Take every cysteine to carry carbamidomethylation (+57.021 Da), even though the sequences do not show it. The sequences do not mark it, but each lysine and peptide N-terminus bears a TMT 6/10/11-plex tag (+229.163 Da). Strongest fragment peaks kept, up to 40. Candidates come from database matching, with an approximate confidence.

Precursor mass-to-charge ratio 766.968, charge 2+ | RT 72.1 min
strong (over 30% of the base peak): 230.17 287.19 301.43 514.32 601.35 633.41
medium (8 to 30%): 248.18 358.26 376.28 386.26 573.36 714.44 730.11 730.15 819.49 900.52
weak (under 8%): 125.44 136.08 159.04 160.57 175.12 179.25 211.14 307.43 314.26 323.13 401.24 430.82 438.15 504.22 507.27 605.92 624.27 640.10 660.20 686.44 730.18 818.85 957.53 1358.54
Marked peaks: 376.28 = y1, 633.41 = y4, 819.49 = y5, 287.19 = b1, 386.26 = b2, 514.32 = b3, 601.35 = b4, 714.44 = b5, 900.52 = b6, 957.53 = b7, 358.26 = a2, 573.36 = a4, 686.44 = a5, 230.17 = intact tag
Proposed peptide: GVQSLWGSLK 0.99
Molecular formula: C65[13C]8H119N15[15N]2O18
Calculated monoisotopic mass: 1531.9128 Da
Intensity explained: 55%
Backbone bonds with an ion: 8 of 9
Protein: Amyloid beta precursor protein binding family B member 1 (Apbb1, Q9QXJ1)
Order not shown by the fragments: S8-L9

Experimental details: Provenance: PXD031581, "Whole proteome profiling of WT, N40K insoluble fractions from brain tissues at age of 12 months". The sample analysed here came from Mus musculus. Sample conditions: run type: fraction series; material: hippocampus; time: 12 months of age; extract: RIPA-insoluble fraction (8 M urea, 2% SDS); tmt mix: wild type and N40K transgenic; fraction: 36. The protease here was trypsin. The fragmentation method was HCD, and the measurements were made on Q Exactive HF.